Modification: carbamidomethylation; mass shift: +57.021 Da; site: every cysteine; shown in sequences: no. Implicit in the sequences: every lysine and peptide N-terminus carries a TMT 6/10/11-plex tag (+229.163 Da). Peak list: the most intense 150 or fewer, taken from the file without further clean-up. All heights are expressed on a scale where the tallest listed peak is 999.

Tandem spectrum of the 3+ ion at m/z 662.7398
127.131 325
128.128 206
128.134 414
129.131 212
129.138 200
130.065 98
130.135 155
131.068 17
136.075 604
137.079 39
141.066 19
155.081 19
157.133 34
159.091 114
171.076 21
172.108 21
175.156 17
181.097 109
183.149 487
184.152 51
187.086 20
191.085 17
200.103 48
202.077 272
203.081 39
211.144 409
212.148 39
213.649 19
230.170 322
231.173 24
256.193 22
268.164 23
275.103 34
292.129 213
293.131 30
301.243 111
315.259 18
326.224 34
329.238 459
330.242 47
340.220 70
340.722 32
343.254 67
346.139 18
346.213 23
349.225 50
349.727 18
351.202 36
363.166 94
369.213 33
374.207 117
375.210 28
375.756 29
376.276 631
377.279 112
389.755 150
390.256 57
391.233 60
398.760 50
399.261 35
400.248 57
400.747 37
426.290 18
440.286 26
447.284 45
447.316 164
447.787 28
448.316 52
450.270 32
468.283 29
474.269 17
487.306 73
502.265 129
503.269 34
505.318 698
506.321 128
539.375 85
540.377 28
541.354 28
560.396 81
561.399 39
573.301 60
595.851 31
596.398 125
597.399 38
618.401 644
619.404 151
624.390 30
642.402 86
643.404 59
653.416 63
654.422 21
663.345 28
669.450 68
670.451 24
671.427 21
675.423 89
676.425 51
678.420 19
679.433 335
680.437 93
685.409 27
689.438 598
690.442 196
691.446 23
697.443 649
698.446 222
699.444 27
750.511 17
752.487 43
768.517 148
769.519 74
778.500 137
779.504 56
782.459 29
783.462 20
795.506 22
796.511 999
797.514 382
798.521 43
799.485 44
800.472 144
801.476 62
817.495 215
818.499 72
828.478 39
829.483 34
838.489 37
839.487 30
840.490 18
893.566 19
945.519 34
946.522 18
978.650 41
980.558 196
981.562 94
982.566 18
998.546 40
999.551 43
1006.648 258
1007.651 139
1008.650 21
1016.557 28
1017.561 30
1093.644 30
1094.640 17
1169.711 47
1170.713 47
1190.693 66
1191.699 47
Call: VPIGTVPIYQALEK - confident
Chemical formula: C88[13C]8H158N18[15N]2O24
Calculated mass: 1985.1967 Da
Explained intensity: 81%
Cleavages seen: 13 of 13
Peptide ends: one end was not made by the enzyme
Order not shown by the fragments: none
Peaks accounted for: y1 = 376.276 | y2 = 505.318 | y3 = 618.401 | y4 = 689.438 | y5 = 817.495 | y6 = 980.558 | y7 = 1093.644 | y8 = 1190.693 | y8++ = 595.851 | b1 = 329.238 | b2 = 426.290 | b3 = 539.375 | b4 = 596.398 | b5 = 697.443 | b6 = 796.511 | b7 = 893.566 | b8 = 1006.648 | b9 = 1169.711 | y2-H2O = 487.306 | y4-H2O = 671.427 | y5-H2O = 799.485 | y5-NH3 = 800.472 | y5-H2O++ = 400.248 | b5-H2O = 679.433 | b6-H2O = 778.500 | a1 = 301.243 | a5 = 669.450 | a6 = 768.517 | a8 = 978.650 | internal QA-CO = 172.108 | internal PI-CO = 183.149 | internal QA = 200.103 | internal PI = 211.144 | internal PIG = 268.164 | internal YQ = 292.129 | internal YQA = 363.166 | internal PIGT = 369.213 | internal PIY = 374.207 | internal PIGTV = 468.283 | internal PIYQ = 502.265 | internal PIYQA = 573.301 | Y immonium = 136.075 | whole tag = 230.170 | reporter = 127.131 | reporter = 128.128 | reporter = 128.134 | reporter = 129.131 | reporter = 129.138 | reporter = 130.135 | Y immonium iso1 = 137.079 | internal PI-CO iso1 = 184.152 | internal PI iso1 = 212.148 | whole tag iso1 = 231.173 | internal YQ iso1 = 293.131 | b1 iso1 = 330.242 | internal PIY iso1 = 375.210 | y1 iso1 = 377.279 | y5-H2O++ iso1 = 400.747 | internal PIYQ iso1 = 503.269 | y2 iso1 = 506.321 | b3 iso1 = 540.377 | b4 iso1 = 597.399 | y3 iso1 = 619.404 | a5 iso1 = 670.451 | b5-H2O iso1 = 680.437 | y4 iso1 = 690.442 | y4 iso2 = 691.446 | b5 iso1 = 698.446 | b5 iso2 = 699.444 | a6 iso1 = 769.519 | b6-H2O iso1 = 779.504 | b6 iso1 = 797.514 | b6 iso2 = 798.521 | y5-NH3 iso1 = 801.476 | y5 iso1 = 818.499 | y6 iso1 = 981.562 | y6 iso2 = 982.566 | b8 iso1 = 1007.651 | b8 iso2 = 1008.650 | y7 iso1 = 1094.640 | b9 iso1 = 1170.713 | y8 iso1 = 1191.699

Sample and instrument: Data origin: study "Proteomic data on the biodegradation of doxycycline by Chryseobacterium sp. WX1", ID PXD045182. Material from Chryseobacterium sp. P567 was analysed. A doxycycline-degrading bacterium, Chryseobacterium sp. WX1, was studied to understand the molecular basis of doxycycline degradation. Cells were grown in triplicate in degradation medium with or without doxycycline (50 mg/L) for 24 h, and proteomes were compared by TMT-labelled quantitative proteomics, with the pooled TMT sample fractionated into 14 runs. Sample details: strain: WX1; material: cells; time: 24 h; medium: doxycycline degradation medium. Digestion protease: trypsin. Measured on Orbitrap Exploris 480 (HCD).